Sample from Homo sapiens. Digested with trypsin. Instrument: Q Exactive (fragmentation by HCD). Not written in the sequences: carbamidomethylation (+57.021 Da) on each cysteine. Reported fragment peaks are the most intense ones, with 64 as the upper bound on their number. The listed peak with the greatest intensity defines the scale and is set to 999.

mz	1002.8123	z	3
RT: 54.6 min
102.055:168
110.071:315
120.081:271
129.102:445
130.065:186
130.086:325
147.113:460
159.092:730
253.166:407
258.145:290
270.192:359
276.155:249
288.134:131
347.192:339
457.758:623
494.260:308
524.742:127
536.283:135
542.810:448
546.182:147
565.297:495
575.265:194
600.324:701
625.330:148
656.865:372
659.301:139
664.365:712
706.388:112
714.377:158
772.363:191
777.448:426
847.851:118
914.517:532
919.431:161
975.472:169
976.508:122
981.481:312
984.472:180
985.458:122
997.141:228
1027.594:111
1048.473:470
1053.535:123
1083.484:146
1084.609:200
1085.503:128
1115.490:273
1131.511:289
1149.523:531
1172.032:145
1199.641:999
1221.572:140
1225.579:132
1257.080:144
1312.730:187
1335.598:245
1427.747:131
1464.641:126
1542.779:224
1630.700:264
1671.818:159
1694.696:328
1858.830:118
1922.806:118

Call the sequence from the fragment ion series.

In neutral form, the 3+ precursor at m/z 1002.8123 has a mass of 3005.415 Da.

The y series is read from the C-terminus and starts from water plus a proton (19.018):
y1 147.113: +128.095 = K
y2 276.155: +129.042 = E
y3 347.192: +71.037 = A
y4 494.260: +147.068 = F
y5 565.297: +71.037 = A
y6 664.365: +99.068 = V
y7 777.448: +113.083 = L/I
y9 1027.594: +250.146 = a gap that fits H + L/I (order open)
y10 1084.609: +57.015 = G
y11 1199.641: +115.032 = perhaps D
y12 1312.730: +113.089 = L/I
y13 1427.747: +115.017 = D
y14 1542.779: +115.032 = D
y15 1671.818: +129.039 = E
Final y -> MH+: 1334.60 = an open gap

Starting from a proton (1.007), the b series reads from the N-terminus:
b2 270.192: +269.185 = a gap that fits L/I + R (order open)
b? 625.330: +355.138 = an open gap
b? 772.363: +147.033 = M(+15.99)
b? 919.431: +147.068 = F
b? 1048.473: +129.042 = E
b? 1149.523: +101.050 = T
b? 1335.598: +186.075 = W
b? 1464.641: +129.043 = E
b? 1694.696: +230.055 = perhaps D + D
b? 1922.806: +228.110 = a gap that fits D + L/I, or E + V, or M + P (order open)

Combined: [269.185][355.138]M[+15.9949]FETWEDDL[115.032]G[250.146]LVAFAEK. These steps give only the mass of each gap. L is written for L/I.

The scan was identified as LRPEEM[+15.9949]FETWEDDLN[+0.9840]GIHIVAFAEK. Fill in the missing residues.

LR weighs 269.185, for the gap of 269.185.
PEE weighs 355.138, for the gap of 355.138.
N[+0.9840] weighs 115.027, for the gap of 115.032.
IH weighs 250.143, for the gap of 250.146.
The peptide's calculated mass is 3005.412 Da.

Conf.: 99%
Fragment matches: y1 = 147.113, y2 = 276.155, y3 = 347.192, y4 = 494.260, y5 = 565.297, y6 = 664.365, y7 = 777.448, y8++ = 457.758, y9 = 1027.594, y10 = 1084.609, y10++ = 542.810, y11 = 1199.641, y11++ = 600.324, y12 = 1312.730, y12++ = 656.865, y13 = 1427.747, y13++ = 714.377, y14 = 1542.779, y15 = 1671.818, b2 = 270.192, b5 = 625.330, b6 = 772.363, b7 = 919.431, b8 = 1048.473, b8++ = 524.742, b9 = 1149.523, b9++ = 575.265, b10 = 1335.598, b11 = 1464.641, b13 = 1694.696, b13++ = 847.851, b15 = 1922.806, b18++ = 1115.490, b19++ = 1172.032, b20++ = 1221.572, b21++ = 1257.080, y1-H2O = 129.102, y1-NH3 = 130.086, y2-H2O = 258.145, b2-NH3 = 253.166, b8-CH4SO = 984.472, b9-H2O = 1131.511, b10-H2O++ = 659.301, b13-CH4SO = 1630.700, parent-CH4SO+++ = 981.481, parent-NH3+++ = 997.141, int(TW) = 288.134, int(WEDD) = 546.182, Imm-E = 102.055, Imm-H = 110.071, Imm-F = 120.081, Imm-W = 159.092